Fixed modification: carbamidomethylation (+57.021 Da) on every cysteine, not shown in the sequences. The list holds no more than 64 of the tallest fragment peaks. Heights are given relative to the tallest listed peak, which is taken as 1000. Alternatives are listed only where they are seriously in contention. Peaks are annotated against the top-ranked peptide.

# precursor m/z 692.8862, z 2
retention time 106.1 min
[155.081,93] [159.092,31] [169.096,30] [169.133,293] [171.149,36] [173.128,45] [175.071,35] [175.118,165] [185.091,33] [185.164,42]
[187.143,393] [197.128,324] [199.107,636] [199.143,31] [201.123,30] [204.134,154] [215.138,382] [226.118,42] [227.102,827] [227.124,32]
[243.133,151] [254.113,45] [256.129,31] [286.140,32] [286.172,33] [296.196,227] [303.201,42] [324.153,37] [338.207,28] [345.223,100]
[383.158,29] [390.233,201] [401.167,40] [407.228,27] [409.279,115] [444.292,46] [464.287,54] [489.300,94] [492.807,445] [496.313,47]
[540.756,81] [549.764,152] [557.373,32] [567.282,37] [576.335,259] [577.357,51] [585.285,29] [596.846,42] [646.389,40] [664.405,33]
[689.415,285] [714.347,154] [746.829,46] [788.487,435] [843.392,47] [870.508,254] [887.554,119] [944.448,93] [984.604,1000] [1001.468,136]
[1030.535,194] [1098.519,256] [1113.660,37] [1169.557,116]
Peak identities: y10 984.604, y10++ 492.807, y8 788.487, y7 689.415, y6 576.335, int PVV 296.196, y4 390.233, y2 204.134, y9 887.554, int PVVL 409.279, y5 489.300, int PVVLS 496.313, b3-H2O 254.113, y3 303.201, y12-H2O++ 596.846, b4 401.167, y11 1113.660, int PEP 324.153, b2 175.071, y3-NH3 286.172, b4-H2O 383.158
Match: SSPEPVVLSVSVGK
P(correct): 0.99
Alternative assignments: none close
Precursor mass error: -2.2 ppm
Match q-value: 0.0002
Residues the ladder does not order: G13-K14

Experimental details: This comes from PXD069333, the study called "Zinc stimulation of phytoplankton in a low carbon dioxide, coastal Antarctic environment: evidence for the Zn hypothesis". The sample: organism: marine phytoplankton community (marine metagenome); material: seawater particulate biomass on GFF filter; setting: coastal Antarctic surface ocean, shipboard incubation. Digest: trypsin. Spectrometer: Orbitrap Fusion.